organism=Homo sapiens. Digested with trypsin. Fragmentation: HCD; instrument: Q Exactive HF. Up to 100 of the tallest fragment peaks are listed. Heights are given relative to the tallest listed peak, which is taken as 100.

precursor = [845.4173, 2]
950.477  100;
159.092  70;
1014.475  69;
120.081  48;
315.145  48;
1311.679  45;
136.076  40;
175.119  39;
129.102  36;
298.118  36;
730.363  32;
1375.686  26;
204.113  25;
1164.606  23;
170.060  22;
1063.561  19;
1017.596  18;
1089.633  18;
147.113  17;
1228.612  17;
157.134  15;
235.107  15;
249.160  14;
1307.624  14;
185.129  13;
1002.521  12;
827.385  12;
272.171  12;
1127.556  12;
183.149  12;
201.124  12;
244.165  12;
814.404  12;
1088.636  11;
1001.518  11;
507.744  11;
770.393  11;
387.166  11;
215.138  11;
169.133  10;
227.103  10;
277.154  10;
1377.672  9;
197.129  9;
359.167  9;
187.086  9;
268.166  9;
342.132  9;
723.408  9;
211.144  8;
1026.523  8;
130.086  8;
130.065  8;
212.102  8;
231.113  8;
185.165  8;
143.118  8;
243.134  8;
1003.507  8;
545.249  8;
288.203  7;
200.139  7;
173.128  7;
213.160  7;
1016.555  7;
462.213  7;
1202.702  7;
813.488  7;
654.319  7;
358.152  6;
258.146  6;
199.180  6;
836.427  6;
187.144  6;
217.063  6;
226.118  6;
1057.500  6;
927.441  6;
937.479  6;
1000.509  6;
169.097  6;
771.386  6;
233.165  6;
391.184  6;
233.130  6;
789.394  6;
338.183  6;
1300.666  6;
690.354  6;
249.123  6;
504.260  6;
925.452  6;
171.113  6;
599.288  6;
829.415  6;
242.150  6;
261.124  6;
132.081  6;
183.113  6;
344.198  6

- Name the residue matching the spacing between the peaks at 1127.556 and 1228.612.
  A gap of 101.056 fits threonine (T), residue mass 101.048.

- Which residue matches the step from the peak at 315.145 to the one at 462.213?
  The peaks are 147.068 apart, matching phenylalanine (F) with residue mass 147.068.

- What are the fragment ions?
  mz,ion
120.081,immonium F
136.076,immonium Y
159.092,immonium W
175.119,y1
298.118,b2-NH3
315.145,b2
338.183,y2
462.213,b3
507.744,y8(2+)
545.249,b4-H2O
770.393,y6
950.477,y8-CH4SO
1014.475,y8
1063.561,y9-CH4SO
1127.556,y9
1164.606,y10-CH4SO
1228.612,y10
1311.679,y11-CH4SO
1375.686,y11

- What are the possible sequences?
  WQFTLPM[+15.9949]MSTLYR
Assignment confidence: strong
Other possibilities: WQFTLPMM[+15.9949]STLYR (very weak)
Positional isomers that this scan does not fully resolve.

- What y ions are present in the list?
  y1, y2, y6, y8, y9, y10 and y11.

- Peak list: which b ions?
  b2 and b3.